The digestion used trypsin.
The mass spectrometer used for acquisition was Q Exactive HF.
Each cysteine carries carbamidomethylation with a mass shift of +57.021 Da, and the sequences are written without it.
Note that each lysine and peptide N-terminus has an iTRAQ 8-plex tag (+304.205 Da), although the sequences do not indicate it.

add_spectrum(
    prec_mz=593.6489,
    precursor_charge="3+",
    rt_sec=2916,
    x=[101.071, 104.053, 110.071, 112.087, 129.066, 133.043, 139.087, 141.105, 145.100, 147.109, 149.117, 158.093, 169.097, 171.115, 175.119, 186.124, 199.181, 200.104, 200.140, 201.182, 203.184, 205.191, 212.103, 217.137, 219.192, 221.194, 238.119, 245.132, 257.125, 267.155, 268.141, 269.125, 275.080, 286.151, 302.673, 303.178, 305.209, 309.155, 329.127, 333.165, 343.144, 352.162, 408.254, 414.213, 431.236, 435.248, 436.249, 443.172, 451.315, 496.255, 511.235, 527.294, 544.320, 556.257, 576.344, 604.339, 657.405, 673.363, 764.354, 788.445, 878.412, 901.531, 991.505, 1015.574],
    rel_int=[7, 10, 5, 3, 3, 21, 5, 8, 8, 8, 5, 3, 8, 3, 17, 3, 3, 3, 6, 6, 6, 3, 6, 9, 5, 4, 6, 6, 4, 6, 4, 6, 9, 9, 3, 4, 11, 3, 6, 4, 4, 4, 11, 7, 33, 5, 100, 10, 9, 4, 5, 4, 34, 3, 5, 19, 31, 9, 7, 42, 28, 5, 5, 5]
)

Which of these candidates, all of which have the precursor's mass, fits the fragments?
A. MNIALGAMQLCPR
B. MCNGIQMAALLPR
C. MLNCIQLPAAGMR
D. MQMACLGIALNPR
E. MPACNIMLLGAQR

E. Totals of matched b and y ions: 2 for A, 2 for B, 2 for C, 2 for D and 12 for E.

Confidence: secure
Annotated peaks: y1+ at 175.119; y2+ at 303.178; y4+ at 431.236; y5+ at 544.320; y6+ at 657.405; y7+ at 788.445; y8+ at 901.531; y9+ at 1015.574; b1+ at 436.249; b3+ at 604.339; b5+ at 878.412; b6+ at 991.505; y1-NH3+ at 158.093; y2-NH3+ at 286.151; y4-NH3+ at 414.213; y5-NH3+ at 527.294; a1+ at 408.254; a3+ at 576.344; GA internal at 129.066; PA internal at 169.097; LG internal at 171.115; AQ internal at 200.104; IM-CO internal at 217.137; IM internal at 245.132; GAQ internal at 257.125; CN internal at 275.080; PAC internal at 329.127; PACN internal at 443.172; PACNI internal at 556.257; imm. Q at 101.071; imm. M at 104.053; imm. R-NH3 at 112.087; imm. C(cam) at 133.043